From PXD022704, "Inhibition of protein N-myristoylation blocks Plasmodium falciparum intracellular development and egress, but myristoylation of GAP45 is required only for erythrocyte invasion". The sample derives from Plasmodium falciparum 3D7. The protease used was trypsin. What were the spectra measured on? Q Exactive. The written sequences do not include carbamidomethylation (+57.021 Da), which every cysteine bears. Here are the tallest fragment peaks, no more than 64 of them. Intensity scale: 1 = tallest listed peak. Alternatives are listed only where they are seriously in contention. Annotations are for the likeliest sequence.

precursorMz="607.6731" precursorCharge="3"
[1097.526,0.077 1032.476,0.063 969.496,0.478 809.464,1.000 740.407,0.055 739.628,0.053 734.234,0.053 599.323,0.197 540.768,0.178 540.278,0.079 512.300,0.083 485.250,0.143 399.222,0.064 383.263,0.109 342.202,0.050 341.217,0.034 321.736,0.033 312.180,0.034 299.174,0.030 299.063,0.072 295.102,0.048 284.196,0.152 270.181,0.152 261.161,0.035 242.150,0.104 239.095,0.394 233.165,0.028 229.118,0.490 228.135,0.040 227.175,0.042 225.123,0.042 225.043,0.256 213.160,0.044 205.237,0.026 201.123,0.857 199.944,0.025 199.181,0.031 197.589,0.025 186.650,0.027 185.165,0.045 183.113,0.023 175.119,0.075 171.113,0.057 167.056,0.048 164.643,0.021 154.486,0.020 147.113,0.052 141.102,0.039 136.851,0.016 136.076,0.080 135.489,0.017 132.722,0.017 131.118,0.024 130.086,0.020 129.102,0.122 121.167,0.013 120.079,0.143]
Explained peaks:
| m/z | ion |
|---|---|
| 171.113 | internal-LG |
| 175.119 | y1 |
| 185.165 | internal-LV-CO |
| 199.181 | internal-LL-CO |
| 201.123 | a2 |
| 213.160 | internal-LV |
| 227.175 | internal-LL |
| 229.118 | b2 |
| 242.150 | internal-LQ |
| 270.181 | internal-GLV |
| 284.196 | internal-LLG |
| 312.180 | y2 |
| 341.217 | internal-VLQ |
| 342.202 | b3 |
| 383.263 | internal-LGLV |
| 399.222 | b4 |
| 485.250 | y8²⁺ |
| 512.300 | b5 |
| 540.278 | y9-H2O²⁺ |
| 540.768 | y9-NH3²⁺ |
| 599.323 | y5 |
| 740.407 | y13²⁺ |
| 809.464 | y7 |
| 969.496 | y8 |
Best hit: DLLGLVLQCPLSSIHR - almost certain
Modified residues: only the fixed ones; Calculated monoisotopic mass: 1819.9978 Da; Precursor mass error: -0.2 ppm; Backbone bonds with an ion: 9 of 15; Protein: Alpha/beta hydrolase, putative (PF3D7_0403800, Q8I1Z1); Position in protein: 138-153; Protein's organism: Plasmodium falciparum; Residues the ladder does not order: D1-L2, V6-Q8, P10-L11, S12-I14